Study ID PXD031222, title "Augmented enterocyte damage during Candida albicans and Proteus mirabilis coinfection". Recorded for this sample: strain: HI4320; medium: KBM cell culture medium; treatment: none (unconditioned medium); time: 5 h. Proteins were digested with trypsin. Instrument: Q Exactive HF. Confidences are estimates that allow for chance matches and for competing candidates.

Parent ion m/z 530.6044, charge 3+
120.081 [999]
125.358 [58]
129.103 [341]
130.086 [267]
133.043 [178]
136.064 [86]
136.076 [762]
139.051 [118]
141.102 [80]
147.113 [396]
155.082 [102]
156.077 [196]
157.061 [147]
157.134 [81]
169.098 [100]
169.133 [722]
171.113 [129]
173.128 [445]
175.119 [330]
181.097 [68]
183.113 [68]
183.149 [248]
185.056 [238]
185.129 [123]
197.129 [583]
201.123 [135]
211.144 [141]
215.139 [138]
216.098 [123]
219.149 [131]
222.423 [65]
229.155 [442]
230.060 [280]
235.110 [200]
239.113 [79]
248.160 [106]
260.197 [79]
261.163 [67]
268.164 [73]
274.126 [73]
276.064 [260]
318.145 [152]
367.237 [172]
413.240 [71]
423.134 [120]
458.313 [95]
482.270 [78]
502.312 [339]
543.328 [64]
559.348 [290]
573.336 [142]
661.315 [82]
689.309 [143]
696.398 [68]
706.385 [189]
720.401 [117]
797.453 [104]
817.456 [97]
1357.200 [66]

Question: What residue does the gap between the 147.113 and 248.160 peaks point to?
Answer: Taking the difference yields 101.047, in agreement with threonine (T), residue mass 101.048.

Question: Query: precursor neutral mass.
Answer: Neutral mass = 3 × (m/z − 1.00728) = 1588.791 Da.

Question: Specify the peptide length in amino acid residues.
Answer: It contains 14 residues.

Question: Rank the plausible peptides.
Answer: {"C[Carbamidomethyl]DFVSIATHPTITK": "99%"}

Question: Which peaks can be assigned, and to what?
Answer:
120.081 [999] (Imm-F)
125.358 [58] (?)
129.103 [341] (y1-H2O+)
130.086 [267] (y1-NH3+)
133.043 [178] (a1+)
136.064 [86] (?)
136.076 [762] (?)
139.051 [118] (?)
141.102 [80] (?)
147.113 [396] (y1+)
155.082 [102] (?)
156.077 [196] (?)
157.061 [147] (?)
157.134 [81] (?)
169.098 [100] (?)
169.133 [722] (?)
171.113 [129] (?)
173.128 [445] (?)
175.119 [330] (?)
181.097 [68] (?)
183.113 [68] (?)
183.149 [248] (?)
185.056 [238] (?)
185.129 [123] (?)
197.129 [583] (?)
201.123 [135] (?)
211.144 [141] (?)
215.139 [138] (?)
216.098 [123] (?)
219.149 [131] (?)
222.423 [65] (?)
229.155 [442] (?)
230.060 [280] (?)
235.110 [200] (?)
239.113 [79] (?)
248.160 [106] (y2+)
260.197 [79] (?)
261.163 [67] (?)
268.164 [73] (?)
274.126 [73] (?)
276.064 [260] (b2+)
318.145 [152] (?)
367.237 [172] (?)
413.240 [71] (internal PTIT)
423.134 [120] (b3+)
458.313 [95] (?)
482.270 [78] (?)
502.312 [339] (?)
543.328 [64] (?)
559.348 [290] (y5+)
573.336 [142] (?)
661.315 [82] (?)
689.309 [143] (?)
696.398 [68] (y6+)
706.385 [189] (y13-H2O++)
720.401 [117] (?)
797.453 [104] (y7+)
817.456 [97] (?)
1357.200 [66] (?)

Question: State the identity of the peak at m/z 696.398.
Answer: m/z 696.398 is y6+: the last 6 residues (HPTITK), charge 1+.